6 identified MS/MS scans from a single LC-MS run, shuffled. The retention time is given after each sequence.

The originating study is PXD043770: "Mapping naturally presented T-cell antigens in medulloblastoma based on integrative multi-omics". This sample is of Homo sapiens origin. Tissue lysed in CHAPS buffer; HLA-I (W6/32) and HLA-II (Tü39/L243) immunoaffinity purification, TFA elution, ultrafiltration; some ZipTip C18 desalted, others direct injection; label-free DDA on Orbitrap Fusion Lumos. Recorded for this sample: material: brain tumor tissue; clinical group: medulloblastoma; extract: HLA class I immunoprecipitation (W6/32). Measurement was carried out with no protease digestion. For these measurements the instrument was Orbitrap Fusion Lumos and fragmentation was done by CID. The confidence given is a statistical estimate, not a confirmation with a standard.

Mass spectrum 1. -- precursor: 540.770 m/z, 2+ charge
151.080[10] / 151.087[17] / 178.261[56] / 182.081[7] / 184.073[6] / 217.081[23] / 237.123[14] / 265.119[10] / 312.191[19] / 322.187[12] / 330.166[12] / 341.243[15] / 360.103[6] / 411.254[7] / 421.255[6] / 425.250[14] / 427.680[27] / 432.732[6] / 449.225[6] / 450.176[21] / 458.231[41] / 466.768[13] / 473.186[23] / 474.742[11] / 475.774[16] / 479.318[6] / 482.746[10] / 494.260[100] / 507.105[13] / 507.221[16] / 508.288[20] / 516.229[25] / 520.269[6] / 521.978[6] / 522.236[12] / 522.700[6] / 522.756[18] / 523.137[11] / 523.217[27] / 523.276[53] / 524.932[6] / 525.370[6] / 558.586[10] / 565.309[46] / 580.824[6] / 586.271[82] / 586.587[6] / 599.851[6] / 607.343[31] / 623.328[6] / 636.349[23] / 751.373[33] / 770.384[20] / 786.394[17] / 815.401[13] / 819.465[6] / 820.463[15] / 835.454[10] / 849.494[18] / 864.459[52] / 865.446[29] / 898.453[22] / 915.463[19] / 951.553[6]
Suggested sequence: SELDAGSVRF (99%)
Assignments:
217.081 → b2
322.187 → y2
330.166 → b3
421.255 → y3
432.732 → y8^2
449.225 → b9-H2O^2
458.231 → b9^2
508.288 → y4
516.229 → b5
565.309 → y5
636.349 → y6
751.373 → y7
864.459 → y8
RT (min): 54.4

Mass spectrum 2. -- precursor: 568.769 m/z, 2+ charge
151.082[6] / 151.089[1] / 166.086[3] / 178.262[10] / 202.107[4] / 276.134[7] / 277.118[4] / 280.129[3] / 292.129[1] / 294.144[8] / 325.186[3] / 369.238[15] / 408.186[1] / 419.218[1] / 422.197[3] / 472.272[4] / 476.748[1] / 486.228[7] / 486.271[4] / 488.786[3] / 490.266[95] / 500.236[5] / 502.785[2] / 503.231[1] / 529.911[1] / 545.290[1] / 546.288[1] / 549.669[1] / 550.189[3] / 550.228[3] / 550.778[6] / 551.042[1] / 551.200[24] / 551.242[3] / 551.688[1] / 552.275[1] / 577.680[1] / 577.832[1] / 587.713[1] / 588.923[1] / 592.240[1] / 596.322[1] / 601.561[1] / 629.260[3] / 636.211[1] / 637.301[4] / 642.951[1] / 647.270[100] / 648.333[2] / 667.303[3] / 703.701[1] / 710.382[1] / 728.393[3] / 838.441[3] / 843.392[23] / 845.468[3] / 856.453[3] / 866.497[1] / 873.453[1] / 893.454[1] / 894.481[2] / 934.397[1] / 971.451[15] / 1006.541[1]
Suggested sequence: LEQEM(+15.99)PVQF (99%)
Assignments:
166.086 → y1
276.134 → y2-H2O
277.118 → y2-NH3
294.144 → y2
325.186 → int(PVQ)
490.266 → y4
500.236 → b4
629.260 → b5-H2O
637.301 → y5
647.270 → b5
843.392 → b7
971.451 → b8
RT (min): 57.5

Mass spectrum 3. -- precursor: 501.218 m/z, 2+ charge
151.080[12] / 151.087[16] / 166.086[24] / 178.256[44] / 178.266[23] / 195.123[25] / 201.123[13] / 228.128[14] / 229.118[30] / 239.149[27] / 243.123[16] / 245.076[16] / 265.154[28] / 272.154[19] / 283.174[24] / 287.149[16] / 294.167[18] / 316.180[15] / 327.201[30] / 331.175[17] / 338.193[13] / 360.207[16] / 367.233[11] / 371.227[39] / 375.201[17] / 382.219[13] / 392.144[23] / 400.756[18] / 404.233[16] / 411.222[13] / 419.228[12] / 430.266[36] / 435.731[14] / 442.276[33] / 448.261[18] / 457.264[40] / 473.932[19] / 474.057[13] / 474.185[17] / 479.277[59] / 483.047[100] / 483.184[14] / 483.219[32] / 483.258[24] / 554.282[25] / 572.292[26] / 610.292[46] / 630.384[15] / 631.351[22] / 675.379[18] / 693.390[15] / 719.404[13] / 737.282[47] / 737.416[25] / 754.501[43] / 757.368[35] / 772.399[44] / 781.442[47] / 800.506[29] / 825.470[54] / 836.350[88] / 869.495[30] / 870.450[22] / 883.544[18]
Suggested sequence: DEFPTM(+15.99)VF (99%)
Assignments:
166.086 → y1
245.076 → b2
265.154 → y2
392.144 → b3
610.292 → y5
737.282 → b6
836.350 → b7
RT (min): 76.7

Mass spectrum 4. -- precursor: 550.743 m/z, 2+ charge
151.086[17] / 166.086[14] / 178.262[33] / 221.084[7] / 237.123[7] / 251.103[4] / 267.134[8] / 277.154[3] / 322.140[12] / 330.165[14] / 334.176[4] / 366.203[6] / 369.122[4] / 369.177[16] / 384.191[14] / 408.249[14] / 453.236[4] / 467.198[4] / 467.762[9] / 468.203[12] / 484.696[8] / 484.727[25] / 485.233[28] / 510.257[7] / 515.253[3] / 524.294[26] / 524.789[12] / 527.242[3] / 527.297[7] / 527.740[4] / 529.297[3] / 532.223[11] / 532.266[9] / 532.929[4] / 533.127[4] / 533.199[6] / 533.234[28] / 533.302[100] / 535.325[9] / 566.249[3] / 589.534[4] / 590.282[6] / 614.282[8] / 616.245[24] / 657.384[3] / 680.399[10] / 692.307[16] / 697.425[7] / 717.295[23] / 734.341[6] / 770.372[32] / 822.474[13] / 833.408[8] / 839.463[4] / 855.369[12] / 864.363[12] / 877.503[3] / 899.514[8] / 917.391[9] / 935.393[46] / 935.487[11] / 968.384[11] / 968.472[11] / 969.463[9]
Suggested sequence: EEEVETFAF (99%)
Assignments:
166.086 → y1
237.123 → y2
384.191 → y3
485.233 → y4
614.282 → y5
616.245 → b5
717.295 → b6
864.363 → b7
917.391 → b8-H2O
935.393 → b8
Probably mixed in: VETPYGSVTF [z=2] - y2 267.134, b3 330.165, y3 366.203, y4 453.236, y5 510.257, b5 590.282, y7 770.372, b8 833.408
RT (min): 74.2

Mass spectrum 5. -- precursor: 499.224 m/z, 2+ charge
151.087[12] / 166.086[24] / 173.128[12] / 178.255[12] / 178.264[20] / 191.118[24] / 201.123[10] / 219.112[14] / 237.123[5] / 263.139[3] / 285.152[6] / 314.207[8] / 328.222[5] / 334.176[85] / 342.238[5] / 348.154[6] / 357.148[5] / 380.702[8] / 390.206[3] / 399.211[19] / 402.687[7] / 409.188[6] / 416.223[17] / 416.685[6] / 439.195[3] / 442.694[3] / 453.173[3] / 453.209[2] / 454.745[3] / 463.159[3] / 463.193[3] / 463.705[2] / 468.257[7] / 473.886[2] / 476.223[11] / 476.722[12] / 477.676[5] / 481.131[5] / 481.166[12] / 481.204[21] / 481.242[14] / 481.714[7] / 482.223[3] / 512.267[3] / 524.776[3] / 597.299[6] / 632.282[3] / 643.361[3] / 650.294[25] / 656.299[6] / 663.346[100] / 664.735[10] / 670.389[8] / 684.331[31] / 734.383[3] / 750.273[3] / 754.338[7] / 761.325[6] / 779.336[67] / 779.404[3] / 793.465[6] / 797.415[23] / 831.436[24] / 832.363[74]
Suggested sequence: AFEFHEAF (99%)
Assignments:
166.086 → y1
191.118 → a2
219.112 → b2
237.123 → y2
348.154 → b3
416.685 → b7^2
463.705 → y7^2
632.282 → b5
650.294 → y5
761.325 → b6
779.336 → y6
832.363 → b7
RT (min): 63.2

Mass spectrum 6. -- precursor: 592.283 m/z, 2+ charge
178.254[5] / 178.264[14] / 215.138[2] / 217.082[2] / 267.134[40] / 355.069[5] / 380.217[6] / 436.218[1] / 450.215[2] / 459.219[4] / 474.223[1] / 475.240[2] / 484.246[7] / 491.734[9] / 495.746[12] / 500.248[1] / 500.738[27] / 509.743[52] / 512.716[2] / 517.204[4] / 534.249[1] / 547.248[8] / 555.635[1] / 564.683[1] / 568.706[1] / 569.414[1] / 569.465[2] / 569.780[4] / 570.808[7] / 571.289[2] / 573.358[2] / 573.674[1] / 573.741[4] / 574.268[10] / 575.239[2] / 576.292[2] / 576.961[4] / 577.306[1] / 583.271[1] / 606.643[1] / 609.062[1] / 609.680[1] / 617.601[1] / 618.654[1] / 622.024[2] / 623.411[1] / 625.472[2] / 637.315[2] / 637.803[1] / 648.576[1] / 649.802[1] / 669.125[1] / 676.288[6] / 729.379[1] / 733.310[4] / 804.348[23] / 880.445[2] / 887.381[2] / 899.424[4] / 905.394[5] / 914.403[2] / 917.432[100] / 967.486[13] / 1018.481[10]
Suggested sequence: SESSREGAITF (99%)
Assignments:
215.138 → int(IT)
217.082 → b2
267.134 → y2
380.217 → y3
450.215 → b9-H2O^2
459.219 → b9^2
475.240 → y9-H2O^2
484.246 → y9^2
500.738 → b10-H2O^2
509.743 → b10^2
547.248 → b5
637.315 → y6
676.288 → b6
733.310 → b7
804.348 → b8
880.445 → y8
899.424 → b9-H2O
917.432 → b9
967.486 → y9
1018.481 → b10
RT (min): 43.9